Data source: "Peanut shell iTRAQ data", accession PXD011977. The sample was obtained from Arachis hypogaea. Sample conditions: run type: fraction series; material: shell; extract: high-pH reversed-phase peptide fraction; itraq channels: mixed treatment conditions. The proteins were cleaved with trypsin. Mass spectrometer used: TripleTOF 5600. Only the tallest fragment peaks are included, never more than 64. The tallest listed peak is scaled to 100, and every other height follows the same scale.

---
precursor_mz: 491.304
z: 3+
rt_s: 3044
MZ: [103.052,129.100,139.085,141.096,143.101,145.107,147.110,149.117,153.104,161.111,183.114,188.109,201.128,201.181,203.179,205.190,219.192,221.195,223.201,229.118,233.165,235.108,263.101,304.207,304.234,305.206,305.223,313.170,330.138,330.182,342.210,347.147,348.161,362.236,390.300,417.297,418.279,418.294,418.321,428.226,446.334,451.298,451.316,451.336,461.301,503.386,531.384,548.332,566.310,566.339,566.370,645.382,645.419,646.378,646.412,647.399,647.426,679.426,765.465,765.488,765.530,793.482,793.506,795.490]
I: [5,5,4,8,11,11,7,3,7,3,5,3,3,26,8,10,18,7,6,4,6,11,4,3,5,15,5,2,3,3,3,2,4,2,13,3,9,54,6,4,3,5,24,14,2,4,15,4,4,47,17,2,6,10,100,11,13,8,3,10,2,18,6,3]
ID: [iTRAQ8plex]-LLDFLDK[iTRAQ8plex] 0.50; or [iTRAQ8plex]-IIDFLDK[iTRAQ8plex] 0.50
These differ only by I and L, which have the same mass.
Precursor neutral mass: 1470.890 Da
Interpreted peaks for the first candidate:
229.118 internal LD
235.108 internal DF-CO
263.101 internal DF
390.300 a_1
418.294 b_1
451.316 y_1
503.386 a_2
531.384 b_2
548.332 y_2-H2O
566.339 y_2
646.412 b_3
679.426 y_3
793.482 b_4